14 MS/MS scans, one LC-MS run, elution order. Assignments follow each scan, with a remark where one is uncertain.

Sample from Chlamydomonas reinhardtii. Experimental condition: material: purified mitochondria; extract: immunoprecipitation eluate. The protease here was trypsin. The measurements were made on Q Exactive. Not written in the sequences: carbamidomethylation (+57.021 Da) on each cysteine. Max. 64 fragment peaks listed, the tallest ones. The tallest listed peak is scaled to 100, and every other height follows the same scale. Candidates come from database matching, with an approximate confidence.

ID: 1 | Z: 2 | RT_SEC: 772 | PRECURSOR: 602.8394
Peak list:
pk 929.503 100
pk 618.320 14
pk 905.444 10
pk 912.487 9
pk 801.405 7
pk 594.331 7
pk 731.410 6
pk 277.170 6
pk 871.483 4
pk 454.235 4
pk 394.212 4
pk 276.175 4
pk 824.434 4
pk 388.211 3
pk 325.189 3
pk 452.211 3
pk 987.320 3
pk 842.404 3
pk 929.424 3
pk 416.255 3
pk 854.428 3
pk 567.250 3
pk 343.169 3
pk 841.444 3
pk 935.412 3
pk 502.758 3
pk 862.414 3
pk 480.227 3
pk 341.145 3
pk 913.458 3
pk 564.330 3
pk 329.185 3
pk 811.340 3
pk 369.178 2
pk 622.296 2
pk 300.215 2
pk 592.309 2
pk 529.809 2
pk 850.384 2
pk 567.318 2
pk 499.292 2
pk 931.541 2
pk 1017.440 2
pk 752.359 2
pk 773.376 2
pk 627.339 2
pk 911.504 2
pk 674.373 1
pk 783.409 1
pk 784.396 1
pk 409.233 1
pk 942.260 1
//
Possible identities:
#1 FKPTLSQQQK: uncertain, 45%
Fragment assignments: 276.18: b2, 329.19: b6-NH3^2, 594.33: p-NH3^2, 618.32: y5, 731.41: y6, 911.50: y8-H2O, 912.49: b8-H2O, 929.50: y8

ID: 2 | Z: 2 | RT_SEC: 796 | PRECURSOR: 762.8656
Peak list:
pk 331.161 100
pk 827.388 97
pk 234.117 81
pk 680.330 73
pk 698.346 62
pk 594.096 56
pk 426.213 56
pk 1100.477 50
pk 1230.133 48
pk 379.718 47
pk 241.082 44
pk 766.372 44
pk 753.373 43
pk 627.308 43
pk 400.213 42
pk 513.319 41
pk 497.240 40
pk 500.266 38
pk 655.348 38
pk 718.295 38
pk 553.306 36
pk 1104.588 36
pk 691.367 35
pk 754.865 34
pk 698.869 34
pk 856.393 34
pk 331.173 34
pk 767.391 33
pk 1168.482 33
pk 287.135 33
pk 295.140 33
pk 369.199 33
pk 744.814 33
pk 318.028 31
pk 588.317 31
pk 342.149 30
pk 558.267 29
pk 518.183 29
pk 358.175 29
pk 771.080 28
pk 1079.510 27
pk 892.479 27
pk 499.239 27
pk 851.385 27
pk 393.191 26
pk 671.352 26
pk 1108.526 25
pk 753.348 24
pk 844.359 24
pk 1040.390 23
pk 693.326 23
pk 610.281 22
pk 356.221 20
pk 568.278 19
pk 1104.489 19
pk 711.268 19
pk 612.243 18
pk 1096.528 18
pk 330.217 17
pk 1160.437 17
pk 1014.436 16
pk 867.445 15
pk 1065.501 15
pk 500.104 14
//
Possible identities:
#1 SQAAAPTAPAEAQPSQ: probable, 90%
Fragment assignments: 287.14: b3, 331.16: y3, 358.18: b4, 610.28: b7-NH3, 627.31: b7, 680.33: b8-H2O, 698.35: b8, 827.39: y8, 1096.53: y11

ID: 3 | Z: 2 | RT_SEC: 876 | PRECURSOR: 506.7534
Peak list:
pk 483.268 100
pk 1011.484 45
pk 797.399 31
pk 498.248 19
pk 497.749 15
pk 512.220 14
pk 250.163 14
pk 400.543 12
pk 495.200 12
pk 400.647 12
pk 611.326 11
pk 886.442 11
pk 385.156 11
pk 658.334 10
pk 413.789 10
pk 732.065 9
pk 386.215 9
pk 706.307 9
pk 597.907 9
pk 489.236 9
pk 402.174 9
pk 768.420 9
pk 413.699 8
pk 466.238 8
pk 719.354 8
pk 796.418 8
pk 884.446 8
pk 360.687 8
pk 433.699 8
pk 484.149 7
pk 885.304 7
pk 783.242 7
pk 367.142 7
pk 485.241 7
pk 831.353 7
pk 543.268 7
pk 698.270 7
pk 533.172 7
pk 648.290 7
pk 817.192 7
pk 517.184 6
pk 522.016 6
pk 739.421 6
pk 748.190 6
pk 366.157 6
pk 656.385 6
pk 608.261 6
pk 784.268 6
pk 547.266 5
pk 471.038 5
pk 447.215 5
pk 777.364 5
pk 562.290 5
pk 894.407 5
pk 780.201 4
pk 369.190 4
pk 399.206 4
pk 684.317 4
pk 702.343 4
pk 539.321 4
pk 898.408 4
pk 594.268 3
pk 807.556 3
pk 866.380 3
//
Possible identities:
#1 QSWQPPNR: secure, 99%
Fragment assignments: 369.19: y3-NH3, 386.22: y3, 399.21: y6^2, 402.17: b3, 466.24: y4-NH3, 483.27: y4, 497.75: p-H2O^2, 498.25: p-H2O^2 iso1, 512.22: b4-H2O, 611.33: y5, 797.40: y6

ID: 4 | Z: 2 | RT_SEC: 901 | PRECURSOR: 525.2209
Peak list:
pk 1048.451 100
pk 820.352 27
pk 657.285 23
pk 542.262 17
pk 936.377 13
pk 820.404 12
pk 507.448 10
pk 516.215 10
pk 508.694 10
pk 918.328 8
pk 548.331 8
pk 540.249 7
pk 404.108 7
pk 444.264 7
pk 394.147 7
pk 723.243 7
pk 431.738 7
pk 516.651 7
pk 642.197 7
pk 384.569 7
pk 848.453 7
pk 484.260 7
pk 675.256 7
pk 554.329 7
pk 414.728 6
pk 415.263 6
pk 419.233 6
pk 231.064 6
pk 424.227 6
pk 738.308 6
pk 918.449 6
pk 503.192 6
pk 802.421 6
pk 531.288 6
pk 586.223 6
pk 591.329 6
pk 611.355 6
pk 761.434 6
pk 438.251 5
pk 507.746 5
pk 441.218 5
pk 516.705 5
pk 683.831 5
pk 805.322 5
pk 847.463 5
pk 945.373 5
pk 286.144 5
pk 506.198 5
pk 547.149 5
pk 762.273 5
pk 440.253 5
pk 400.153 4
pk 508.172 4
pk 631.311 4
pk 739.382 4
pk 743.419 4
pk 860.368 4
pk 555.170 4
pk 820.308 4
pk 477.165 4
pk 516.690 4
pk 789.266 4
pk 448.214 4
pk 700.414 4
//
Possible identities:
#1 NDYDTMYK: secure, 98%
Fragment assignments: 441.22: y3, 508.17: b4, 516.22: p-H2O^2, 516.71: p-NH3^2, 542.26: y4, 657.29: y5, 723.24: b6-NH3, 820.35: y6

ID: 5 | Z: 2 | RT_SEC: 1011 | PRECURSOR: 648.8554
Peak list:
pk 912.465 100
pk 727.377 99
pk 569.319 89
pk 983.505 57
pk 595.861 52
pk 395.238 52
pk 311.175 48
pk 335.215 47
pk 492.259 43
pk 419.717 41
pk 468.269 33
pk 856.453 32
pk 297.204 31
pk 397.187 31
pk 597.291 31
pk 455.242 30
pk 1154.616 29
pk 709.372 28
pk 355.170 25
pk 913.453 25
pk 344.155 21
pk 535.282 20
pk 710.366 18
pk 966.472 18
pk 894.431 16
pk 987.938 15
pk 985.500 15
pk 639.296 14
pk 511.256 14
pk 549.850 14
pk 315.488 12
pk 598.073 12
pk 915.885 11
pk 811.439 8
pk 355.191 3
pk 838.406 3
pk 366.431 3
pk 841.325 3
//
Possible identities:
#1 LSLAGQASTGHVR: probable, 90%
Fragment assignments: 344.16: int. GQAS, 355.19: y7-H2O^2, 419.72: y8-NH3^2, 468.27: y4, 492.26: y10^2, 569.32: y5, 709.37: y7-H2O, 710.37: y7-NH3, 727.38: y7, 811.44: b9-H2O, 838.41: y8-NH3, 912.47: y9, 966.47: y10-NH3, 983.51: y10

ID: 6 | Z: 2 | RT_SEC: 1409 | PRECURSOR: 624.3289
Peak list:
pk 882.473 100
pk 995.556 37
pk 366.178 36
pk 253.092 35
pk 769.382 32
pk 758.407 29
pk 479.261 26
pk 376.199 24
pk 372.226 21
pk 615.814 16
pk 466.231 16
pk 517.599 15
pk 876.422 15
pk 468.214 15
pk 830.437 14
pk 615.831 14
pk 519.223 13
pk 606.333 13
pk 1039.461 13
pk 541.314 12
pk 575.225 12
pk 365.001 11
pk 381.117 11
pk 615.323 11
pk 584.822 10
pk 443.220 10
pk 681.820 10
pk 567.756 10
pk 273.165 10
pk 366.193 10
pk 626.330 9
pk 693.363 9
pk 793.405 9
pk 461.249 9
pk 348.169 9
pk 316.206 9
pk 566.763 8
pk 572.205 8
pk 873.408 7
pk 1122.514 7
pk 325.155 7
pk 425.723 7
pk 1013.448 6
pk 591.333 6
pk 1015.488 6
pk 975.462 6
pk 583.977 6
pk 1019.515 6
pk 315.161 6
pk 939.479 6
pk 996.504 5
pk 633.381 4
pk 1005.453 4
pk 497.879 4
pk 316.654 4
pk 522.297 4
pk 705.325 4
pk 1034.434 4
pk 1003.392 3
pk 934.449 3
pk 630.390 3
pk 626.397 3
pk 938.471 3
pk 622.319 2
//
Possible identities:
#1 DHIIYYAGPAK: secure, 99%
Fragment assignments: 253.09: b2, 348.17: b3-H2O, 366.18: b3, 372.23: y4, 461.25: b4-H2O, 479.26: b4, 606.33: y6, 615.32: p-H2O^2, 615.81: p-NH3^2, 769.38: y7, 876.42: b7, 882.47: y8, 995.56: y9

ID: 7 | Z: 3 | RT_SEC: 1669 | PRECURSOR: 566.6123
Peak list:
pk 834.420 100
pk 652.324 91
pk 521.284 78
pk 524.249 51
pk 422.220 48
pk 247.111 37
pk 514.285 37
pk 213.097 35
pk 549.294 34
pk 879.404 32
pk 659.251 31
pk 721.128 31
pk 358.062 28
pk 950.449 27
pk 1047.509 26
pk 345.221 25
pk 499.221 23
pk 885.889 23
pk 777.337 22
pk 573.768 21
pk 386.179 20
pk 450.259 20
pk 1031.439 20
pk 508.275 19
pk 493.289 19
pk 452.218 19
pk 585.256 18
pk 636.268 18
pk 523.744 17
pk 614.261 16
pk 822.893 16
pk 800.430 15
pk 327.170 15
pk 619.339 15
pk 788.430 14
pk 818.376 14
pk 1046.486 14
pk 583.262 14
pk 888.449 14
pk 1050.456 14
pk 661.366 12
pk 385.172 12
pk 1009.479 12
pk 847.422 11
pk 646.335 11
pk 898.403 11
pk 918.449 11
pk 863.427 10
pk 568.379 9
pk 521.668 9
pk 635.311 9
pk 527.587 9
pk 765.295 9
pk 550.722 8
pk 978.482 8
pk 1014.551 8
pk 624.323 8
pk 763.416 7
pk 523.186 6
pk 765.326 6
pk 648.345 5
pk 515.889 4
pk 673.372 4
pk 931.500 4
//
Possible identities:
#1 NHAVVMPDADVDSTVK: probable, 90%
Fragment assignments: 422.22: b4, 493.29: a5, 521.28: b5, 523.74: y10^2, 549.29: y5, 648.35: y6, 652.32: b6, 834.42: y8, 1046.49: y10, 1050.46: b10

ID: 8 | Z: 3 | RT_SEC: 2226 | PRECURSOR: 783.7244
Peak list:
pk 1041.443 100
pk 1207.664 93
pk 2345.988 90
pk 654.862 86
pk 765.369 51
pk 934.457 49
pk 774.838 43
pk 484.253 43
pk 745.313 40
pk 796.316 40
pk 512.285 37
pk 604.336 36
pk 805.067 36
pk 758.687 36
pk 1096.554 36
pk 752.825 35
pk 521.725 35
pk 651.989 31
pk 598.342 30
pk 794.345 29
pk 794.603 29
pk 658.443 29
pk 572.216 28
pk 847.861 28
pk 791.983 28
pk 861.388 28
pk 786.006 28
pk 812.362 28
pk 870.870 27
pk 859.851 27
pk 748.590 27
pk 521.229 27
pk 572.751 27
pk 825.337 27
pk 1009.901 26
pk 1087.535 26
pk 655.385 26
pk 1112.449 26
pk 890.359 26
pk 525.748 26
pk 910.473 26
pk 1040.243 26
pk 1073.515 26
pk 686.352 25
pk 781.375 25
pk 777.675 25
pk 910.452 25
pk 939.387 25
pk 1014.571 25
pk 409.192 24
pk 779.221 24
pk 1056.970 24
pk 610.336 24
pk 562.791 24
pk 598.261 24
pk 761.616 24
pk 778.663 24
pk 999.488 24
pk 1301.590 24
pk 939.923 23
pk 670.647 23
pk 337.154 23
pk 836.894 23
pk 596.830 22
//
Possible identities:
#1 KVPNPSTADIIATPSEEDPDPR: uncertain, 60%
Fragment assignments: 484.25: y4, 512.29: b10^2, 521.23: y9^2, 598.26: y11-H2O^2, 604.34: b12^2, 654.86: b13^2, 910.47: b9, 1041.44: y9, 1207.66: b12

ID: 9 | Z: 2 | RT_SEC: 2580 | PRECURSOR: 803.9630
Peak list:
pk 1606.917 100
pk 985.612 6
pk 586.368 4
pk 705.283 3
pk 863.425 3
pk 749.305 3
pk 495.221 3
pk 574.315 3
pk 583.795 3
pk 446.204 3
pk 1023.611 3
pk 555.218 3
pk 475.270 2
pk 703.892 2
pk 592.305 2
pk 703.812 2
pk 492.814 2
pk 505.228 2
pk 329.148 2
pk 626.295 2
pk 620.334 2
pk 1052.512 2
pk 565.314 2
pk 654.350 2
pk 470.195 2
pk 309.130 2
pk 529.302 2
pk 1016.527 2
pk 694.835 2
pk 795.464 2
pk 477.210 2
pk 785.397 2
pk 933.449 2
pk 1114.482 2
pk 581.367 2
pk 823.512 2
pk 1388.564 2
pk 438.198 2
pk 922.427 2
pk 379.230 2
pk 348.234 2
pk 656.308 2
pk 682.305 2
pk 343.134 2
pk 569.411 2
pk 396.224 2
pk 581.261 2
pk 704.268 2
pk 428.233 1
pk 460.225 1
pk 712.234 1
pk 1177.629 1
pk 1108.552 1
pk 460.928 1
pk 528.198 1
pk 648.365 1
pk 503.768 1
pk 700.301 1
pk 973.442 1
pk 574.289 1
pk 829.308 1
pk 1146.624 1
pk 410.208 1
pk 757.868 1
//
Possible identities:
#1 (-17.03)-QTGPAGKPVNTLLISK: probable, 90%
Fragment assignments: 438.20: b5, 477.21: b6-H2O, 492.81: y9^2, 495.22: b6, 565.31: b12-H2O^2, 574.32: b12^2, 795.46: p-NH3^2, 1016.53: b11-H2O, 1606.92: p

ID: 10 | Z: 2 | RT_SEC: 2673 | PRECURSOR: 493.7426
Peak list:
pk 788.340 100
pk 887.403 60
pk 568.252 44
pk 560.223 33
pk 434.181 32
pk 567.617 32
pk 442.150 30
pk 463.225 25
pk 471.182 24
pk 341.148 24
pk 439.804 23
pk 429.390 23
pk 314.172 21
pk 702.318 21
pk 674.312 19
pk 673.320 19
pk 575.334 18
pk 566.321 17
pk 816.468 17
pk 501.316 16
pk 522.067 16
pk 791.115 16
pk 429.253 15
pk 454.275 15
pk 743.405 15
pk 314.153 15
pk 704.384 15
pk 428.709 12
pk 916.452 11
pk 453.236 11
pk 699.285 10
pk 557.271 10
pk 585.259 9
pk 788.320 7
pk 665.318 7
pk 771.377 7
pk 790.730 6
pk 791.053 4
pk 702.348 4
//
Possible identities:
#1 VVDQDPEGK: probable, 90%
Fragment assignments: 314.17: b3, 341.15: int. QDP, 673.32: y6, 788.34: y7, 887.40: y8

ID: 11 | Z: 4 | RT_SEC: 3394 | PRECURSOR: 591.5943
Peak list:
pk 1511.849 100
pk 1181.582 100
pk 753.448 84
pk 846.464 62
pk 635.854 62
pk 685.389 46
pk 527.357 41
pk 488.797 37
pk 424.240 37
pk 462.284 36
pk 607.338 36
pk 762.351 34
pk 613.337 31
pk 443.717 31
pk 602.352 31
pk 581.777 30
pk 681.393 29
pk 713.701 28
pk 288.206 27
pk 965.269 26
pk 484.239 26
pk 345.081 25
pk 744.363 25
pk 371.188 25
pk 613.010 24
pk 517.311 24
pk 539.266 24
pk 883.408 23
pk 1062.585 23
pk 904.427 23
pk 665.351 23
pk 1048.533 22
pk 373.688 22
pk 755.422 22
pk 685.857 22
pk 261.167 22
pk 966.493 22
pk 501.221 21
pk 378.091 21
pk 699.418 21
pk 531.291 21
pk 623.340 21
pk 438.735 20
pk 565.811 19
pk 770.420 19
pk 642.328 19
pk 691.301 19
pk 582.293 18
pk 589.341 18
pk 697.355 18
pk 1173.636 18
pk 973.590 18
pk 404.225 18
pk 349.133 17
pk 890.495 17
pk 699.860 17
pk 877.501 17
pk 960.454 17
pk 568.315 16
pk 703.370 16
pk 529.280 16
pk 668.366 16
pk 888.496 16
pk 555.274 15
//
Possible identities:
#1 KVLVSPEVAAVPLKDVDGQLASK: probable, 90%
Fragment assignments: 424.24: y12^3, 462.28: b9^2, 488.80: b10-H2O^2, 527.36: b5, 613.01: y18^3, 635.85: y12^2, 668.37: int. PLKDVD, 685.39: y13^2, 753.45: b7, 1511.85: y15

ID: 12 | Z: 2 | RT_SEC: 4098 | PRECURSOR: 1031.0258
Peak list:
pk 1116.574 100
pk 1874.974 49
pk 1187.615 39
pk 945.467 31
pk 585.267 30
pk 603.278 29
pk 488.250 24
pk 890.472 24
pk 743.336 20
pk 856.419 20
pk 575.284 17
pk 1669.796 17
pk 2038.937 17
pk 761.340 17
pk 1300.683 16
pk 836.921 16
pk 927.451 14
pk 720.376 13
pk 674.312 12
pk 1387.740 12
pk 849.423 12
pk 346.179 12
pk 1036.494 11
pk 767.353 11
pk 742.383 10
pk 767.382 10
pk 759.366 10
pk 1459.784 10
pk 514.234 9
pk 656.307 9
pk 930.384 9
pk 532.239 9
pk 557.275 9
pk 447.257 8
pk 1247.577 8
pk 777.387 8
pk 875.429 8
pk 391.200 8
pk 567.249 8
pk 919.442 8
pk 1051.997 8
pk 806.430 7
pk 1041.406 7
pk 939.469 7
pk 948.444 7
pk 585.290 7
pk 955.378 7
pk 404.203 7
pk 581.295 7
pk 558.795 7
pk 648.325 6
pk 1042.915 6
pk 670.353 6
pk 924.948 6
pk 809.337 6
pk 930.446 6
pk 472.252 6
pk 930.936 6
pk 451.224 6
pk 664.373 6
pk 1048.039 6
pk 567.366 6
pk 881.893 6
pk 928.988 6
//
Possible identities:
#1 DAPFTAASLAPAVEGGVGGFAR: probable, 90%
Fragment assignments: 391.20: int. FTAA, 488.25: int. PFTAA, 514.23: b5-H2O, 532.24: b5, 558.80: y12^2, 575.28: a6, 585.27: b6-H2O, 603.28: b6, 656.31: b7-H2O, 674.31: b7, 720.38: y8, 743.34: b8-H2O, 761.34: b8, 849.42: y9, 856.42: b9-H2O, 927.45: b10-H2O, 928.99: y20-H2O^2, 945.47: b10, 1116.57: y12, 1187.62: y13, 1300.68: y14, 1387.74: y15, 1874.97: y20

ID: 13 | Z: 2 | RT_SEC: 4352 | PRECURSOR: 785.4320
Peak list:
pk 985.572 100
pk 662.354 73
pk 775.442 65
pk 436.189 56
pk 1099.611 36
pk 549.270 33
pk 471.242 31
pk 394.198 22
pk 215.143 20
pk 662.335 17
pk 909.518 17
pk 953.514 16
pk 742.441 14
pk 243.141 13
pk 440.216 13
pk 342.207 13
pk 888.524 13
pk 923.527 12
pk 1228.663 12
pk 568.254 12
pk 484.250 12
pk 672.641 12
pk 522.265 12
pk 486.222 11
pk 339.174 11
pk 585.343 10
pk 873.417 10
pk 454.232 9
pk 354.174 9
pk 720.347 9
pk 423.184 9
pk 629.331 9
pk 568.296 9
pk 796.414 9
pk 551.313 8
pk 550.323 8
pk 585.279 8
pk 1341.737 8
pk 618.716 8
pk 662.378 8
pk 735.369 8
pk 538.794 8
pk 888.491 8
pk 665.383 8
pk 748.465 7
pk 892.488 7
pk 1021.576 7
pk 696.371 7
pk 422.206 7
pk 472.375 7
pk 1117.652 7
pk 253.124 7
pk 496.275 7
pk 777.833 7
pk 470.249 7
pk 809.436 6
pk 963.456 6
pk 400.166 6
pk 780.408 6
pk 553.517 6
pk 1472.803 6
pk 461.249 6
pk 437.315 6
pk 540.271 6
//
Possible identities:
#1 VELENPLILICEK: secure, 99%
Fragment assignments: 342.21: b3, 436.19: y3, 437.32: int. PLIL, 454.23: int. LENP, 471.24: b4, 486.22: int. ELEN, 549.27: y4, 550.32: y9^2, 568.25: b5-NH3, 585.28: b5, 662.35: y5, 662.38: y11-H2O^2, 775.44: y6, 888.52: y7, 985.57: y8, 1021.58: b9, 1099.61: y9, 1117.65: b10-NH3, 1228.66: y10, 1341.74: y11

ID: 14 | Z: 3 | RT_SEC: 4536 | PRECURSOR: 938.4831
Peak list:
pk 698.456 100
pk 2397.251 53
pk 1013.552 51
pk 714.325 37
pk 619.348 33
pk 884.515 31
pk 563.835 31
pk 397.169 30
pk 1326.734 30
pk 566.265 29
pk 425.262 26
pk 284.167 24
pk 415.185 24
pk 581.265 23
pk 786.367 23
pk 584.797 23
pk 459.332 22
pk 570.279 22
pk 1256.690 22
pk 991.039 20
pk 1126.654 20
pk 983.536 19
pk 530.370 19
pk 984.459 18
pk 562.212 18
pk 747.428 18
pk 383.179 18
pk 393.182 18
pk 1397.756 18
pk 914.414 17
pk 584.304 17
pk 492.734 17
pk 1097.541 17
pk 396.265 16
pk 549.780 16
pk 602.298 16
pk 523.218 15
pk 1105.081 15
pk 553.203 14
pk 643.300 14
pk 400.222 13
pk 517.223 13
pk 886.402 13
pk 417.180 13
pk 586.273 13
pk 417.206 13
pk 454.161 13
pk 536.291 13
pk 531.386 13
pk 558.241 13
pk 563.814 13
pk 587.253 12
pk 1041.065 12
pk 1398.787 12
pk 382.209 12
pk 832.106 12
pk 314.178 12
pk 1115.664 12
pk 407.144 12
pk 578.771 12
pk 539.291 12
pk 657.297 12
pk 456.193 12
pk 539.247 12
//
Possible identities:
#1 GDFPTSEVEAAGAALAAELEADPAAALKK: probable, 90%
Fragment assignments: 415.19: int. PTSE, 417.18: b4, 459.33: y4, 530.37: y5, 563.84: y11^2, 587.25: b6-H2O, 619.35: y12-H2O^2, 643.30: int. PTSEVE, 698.46: y7, 747.43: y15-NH3^2, 832.11: y26^3, 884.52: y9, 991.04: y21^2, 1013.55: y10, 1105.08: y23^2, 1126.65: y11, 1326.73: y13, 1397.76: y14, 2397.25: y25